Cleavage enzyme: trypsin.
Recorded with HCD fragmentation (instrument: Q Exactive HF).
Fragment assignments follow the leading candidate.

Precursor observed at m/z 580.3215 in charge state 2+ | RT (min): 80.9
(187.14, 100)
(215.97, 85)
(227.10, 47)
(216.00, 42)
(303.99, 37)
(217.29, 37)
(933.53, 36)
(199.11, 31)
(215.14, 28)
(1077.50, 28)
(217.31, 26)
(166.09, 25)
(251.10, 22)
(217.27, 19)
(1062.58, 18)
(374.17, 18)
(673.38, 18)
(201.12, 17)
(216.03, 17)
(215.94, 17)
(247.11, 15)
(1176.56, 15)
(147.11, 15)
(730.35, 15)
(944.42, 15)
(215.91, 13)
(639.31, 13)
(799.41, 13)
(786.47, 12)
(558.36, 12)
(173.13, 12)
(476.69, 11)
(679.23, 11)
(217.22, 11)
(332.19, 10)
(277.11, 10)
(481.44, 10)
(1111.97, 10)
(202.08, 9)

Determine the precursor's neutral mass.
Multiplying (m/z − 1.00728) by 2 gives a neutral mass of 1158.628 Da.

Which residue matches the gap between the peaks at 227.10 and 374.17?
The gap is 147.07, which matches phenylalanine (F), residue mass 147.07.

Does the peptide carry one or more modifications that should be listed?
No, none.

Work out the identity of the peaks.
y(1): 147.11
y(3): 332.19
y(5): 558.36
y(6): 673.38
y(7): 786.47
y(8): 933.53
y(9): 1062.58
b(2): 227.10
b(3): 374.17
y(2)-NH3: 201.12
a(2): 199.11

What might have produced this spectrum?
PEFIDIINAK [near certain]

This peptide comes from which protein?
Triosephosphate isomerase B (tpi1b, Q90XG0), residues 238 to 247.